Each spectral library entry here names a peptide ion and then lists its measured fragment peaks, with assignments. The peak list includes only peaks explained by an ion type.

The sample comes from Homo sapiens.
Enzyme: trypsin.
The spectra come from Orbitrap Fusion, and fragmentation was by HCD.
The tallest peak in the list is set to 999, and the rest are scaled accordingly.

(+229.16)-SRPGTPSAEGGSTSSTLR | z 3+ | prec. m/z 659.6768
158.092: 100 = y1-NH3+
175.118: 415 = y1+
230.169: 999 = intact tag
271.176: 71 = y2-NH3+
456.277: 165 = b2-NH3+
456.763: 110 = b7++
492.275: 67 = b8++
556.800: 151 = b9++
563.314: 118 = y5+
610.355: 64 = b4-NH3+
613.824: 154 = b11++
625.307: 73 = y13++
648.331: 116 = b12-H2O++
653.679: 190 = precursor-H2O+++
657.343: 190 = b12++
664.372: 77 = y6+
698.852: 108 = b13-H2O++
707.866: 80 = b13++
711.395: 252 = b5-NH3+
751.391: 135 = y7+
785.875: 92 = b15-H2O++
808.421: 119 = y8+
865.434: 400 = y9+
894.508: 65 = b7-H2O+
994.485: 156 = y10+
1065.528: 139 = y11+
1152.570: 141 = y12+
1249.618: 140 = y13+
Estimated probability: 0.99

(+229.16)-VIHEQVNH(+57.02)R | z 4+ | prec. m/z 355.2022
158.093: 67 = y1-NH3+
175.119: 327 = y1+
185.104: 90 = y2++
230.170: 999 = intact tag
290.194: 105 = b3++
301.244: 210 = a1+
329.239: 495 = b1+
369.200: 62 = y2+
414.329: 45 = a2+
418.746: 62 = b5++
442.322: 369 = b2+
466.215: 66 = y3-NH3+
483.237: 113 = y3+
579.378: 79 = b3+
582.310: 92 = y4+
Estimated probability: 0.90

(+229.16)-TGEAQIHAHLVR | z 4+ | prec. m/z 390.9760
158.092: 178 = y1-NH3+
175.118: 716 = y1+
181.108: 155 = int. HA-CO
200.103: 127 = int. AQ
209.103: 458 = int. HA
223.155: 98 = int. IH-CO
230.170: 400 = intact tag
251.151: 265 = int. IH
274.186: 239 = y2+
298.187: 71 = y5++
303.222: 129 = a1+
322.187: 77 = int. IHA
331.217: 327 = b1+
360.245: 156 = a2+
366.716: 448 = y6++
387.271: 240 = y3+
388.238: 999 = b2+
478.776: 230 = y8-NH3++
489.285: 288 = a3+
507.300: 92 = y4-NH3+
517.281: 818 = b3+
524.330: 547 = y4+
560.319: 87 = a4+
578.343: 87 = y5-NH3+
588.314: 119 = b4+
595.366: 791 = y5+
716.382: 103 = b5+
732.424: 258 = y6+
Estimated probability: 0.99